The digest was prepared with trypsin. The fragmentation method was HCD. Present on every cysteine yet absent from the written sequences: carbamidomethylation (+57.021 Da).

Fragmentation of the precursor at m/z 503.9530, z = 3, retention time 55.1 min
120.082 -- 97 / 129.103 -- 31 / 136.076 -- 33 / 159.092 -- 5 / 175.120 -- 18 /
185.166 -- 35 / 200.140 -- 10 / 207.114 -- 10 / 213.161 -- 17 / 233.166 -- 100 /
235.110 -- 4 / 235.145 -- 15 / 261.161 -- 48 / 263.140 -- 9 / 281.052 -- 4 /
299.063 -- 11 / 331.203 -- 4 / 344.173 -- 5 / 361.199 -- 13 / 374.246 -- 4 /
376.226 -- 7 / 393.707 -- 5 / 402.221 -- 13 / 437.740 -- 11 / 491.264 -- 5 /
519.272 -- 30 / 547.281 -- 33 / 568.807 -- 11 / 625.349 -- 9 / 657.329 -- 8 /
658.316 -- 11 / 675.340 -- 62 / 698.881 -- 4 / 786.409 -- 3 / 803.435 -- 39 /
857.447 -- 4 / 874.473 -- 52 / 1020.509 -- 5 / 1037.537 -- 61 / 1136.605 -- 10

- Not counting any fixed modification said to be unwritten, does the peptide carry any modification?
  Negative.

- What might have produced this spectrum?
  LFLVYAKQWWR
Reliability: 99%

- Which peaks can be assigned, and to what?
  175.120 y1 +R, 361.199 y2 +W, 547.281 y3 +W, 675.340 y4 +Q, 803.435 y5 +K, 402.221 y5(2+), 874.473 y6 +A, 437.740 y6(2+), 1037.537 y7 +Y, 519.272 y7(2+), 1136.605 y8 +V, 568.807 y8(2+), 625.349 y9(2+) +L, 698.881 y10(2+) +F, 261.161 b2 +LF, 374.246 b3 +L, 344.173 y2-NH3, 657.329 y4-H2O, 658.316 y4-NH3, 786.409 y5-NH3, 393.707 y5-NH3(2+), 857.447 y6-NH3, 1020.509 y7-NH3, 233.166 a2, 185.166 int LV-CO, 200.140 int AK, 207.114 int YA-CO, 213.161 int LV, 235.110 int YA, 235.145 int VY-CO, 263.140 int VY, 376.226 int LVY, 491.264 int YAKQ, 120.082 imm(F), 136.076 imm(Y), 159.092 imm(W)

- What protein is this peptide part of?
  Centrosomal protein of 76 kDa (CEP76, Q8TAP6), residues 282 to 292.

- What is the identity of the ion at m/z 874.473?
  m/z 874.473, ion y6, the last 6 residues (AKQWWR), charge 1+.